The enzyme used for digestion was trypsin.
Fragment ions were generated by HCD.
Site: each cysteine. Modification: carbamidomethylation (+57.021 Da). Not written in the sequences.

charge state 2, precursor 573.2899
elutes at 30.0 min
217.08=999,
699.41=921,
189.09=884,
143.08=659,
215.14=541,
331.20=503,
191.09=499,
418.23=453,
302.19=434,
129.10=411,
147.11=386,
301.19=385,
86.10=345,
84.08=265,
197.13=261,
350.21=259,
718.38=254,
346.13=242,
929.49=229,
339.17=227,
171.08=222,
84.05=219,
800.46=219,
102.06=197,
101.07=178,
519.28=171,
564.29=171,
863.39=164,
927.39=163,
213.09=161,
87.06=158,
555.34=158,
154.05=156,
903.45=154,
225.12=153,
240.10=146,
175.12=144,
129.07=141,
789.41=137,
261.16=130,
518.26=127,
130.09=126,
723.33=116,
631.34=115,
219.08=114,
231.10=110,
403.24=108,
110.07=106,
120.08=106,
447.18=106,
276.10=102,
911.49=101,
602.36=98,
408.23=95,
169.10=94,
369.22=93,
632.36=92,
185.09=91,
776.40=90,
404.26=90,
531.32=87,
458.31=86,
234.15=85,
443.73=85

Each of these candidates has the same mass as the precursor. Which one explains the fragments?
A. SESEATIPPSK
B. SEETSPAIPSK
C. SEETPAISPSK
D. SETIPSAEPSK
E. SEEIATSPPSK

Answer: C
Tally of matched b and y ions: 5 for A, 10 for B, 13 for C, 5 for D and 7 for E.

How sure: high, 99%
Assignments: 217.08 (b2) | 699.41 (y7) | 189.09 (a2) | 331.20 (y3) | 418.23 (y4) | 129.10 (y1-H2O) | 147.11 (y1) | 86.10 (imm. L/I) | 84.08 (imm. K-NH3) | 350.21 (y7(2+)) | 346.13 (b3) | 929.49 (y9) | 84.05 (imm. E-H2O) | 800.46 (y8) | 102.06 (imm. E) | 564.29 (precursor-H2O(2+)) | 213.09 (internal ET-H2O) | 130.09 (y1-NH3) | 231.10 (internal ET) | 447.18 (b4) | 911.49 (y9-H2O) | 602.36 (y6) | 169.10 (internal PA) | 185.09 (internal SP) | 531.32 (y5) | 234.15 (y2)